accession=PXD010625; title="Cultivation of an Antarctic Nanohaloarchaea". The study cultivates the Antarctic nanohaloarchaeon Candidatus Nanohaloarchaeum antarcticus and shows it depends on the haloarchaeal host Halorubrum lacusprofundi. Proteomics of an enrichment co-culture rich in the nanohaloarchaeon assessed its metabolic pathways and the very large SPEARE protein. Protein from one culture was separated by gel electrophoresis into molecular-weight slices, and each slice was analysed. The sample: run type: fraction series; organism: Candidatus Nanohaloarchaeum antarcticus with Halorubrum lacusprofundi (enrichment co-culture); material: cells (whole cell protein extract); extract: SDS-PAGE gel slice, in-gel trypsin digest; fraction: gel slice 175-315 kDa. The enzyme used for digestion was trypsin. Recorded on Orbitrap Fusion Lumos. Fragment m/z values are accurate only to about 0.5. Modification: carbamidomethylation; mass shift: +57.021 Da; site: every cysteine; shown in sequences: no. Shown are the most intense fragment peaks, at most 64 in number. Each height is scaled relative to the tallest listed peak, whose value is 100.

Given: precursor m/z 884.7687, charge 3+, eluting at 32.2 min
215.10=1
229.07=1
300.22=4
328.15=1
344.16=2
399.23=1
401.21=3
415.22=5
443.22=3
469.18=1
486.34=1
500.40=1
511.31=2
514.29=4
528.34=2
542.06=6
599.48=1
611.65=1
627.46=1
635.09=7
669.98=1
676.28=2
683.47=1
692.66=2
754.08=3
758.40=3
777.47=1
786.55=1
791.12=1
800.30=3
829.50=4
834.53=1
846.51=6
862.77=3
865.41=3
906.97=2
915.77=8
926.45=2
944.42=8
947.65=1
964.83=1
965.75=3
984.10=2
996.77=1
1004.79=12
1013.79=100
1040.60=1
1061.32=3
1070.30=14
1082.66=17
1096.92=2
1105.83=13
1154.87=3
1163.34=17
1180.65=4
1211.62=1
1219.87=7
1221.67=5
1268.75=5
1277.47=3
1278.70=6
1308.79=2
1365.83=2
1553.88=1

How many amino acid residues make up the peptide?
It contains 24 residues.

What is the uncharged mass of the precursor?
M = (m/z − 1.00728) × 3 = 2651.284 Da.

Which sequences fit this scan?
VDIDALPVTESEDADHVPAAERFR
Confidence in the match: 99%
Could also be: none found

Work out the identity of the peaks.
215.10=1 unassigned
229.07=1 unassigned
300.22=4 a3
328.15=1 unassigned
344.16=2 unassigned
399.23=1 unassigned
401.21=3 unassigned
415.22=5 unassigned
443.22=3 b4
469.18=1 unassigned
486.34=1 unassigned
500.40=1 unassigned
511.31=2 unassigned
514.29=4 b5
528.34=2 unassigned
542.06=6 y9 2+
599.48=1 unassigned
611.65=1 unassigned
627.46=1 unassigned
635.09=7 y11 2+
669.98=1 unassigned
676.28=2 y18 3+
683.47=1 unassigned
692.66=2 unassigned
754.08=3 unassigned
758.40=3 unassigned
777.47=1 unassigned
786.55=1 unassigned
791.12=1 unassigned
800.30=3 y14 2+
829.50=4 y7-NH3
834.53=1 unassigned
846.51=6 y7
862.77=3 unassigned
865.41=3 unassigned
906.97=2 unassigned
915.77=8 y16 2+
926.45=2 unassigned
944.42=8 unassigned
947.65=1 unassigned
964.83=1 unassigned
965.75=3 unassigned
984.10=2 unassigned
996.77=1 unassigned
1004.79=12 y18-H2O 2+
1013.79=100 y18 2+
1040.60=1 unassigned
1061.32=3 unassigned
1070.30=14 y19 2+
1082.66=17 y9
1096.92=2 unassigned
1105.83=13 y20 2+
1154.87=3 unassigned
1163.34=17 y21 2+
1180.65=4 y10-NH3
1211.62=1 unassigned
1219.87=7 y22 2+
1221.67=5 unassigned
1268.75=5 y11
1277.47=3 y23 2+
1278.70=6 unassigned
1308.79=2 unassigned
1365.83=2 unassigned
1553.88=1 unassigned

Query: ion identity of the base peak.
The peak at m/z 1013.79 is the ion y18 2+, which here means the last 18 residues (PVTESEDADHVPAAERFR), charge 2+.

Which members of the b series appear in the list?
b4 and b5.

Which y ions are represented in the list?
y7, y9, y11, y14, y16, y18, y19, y20, y21, y22 and y23.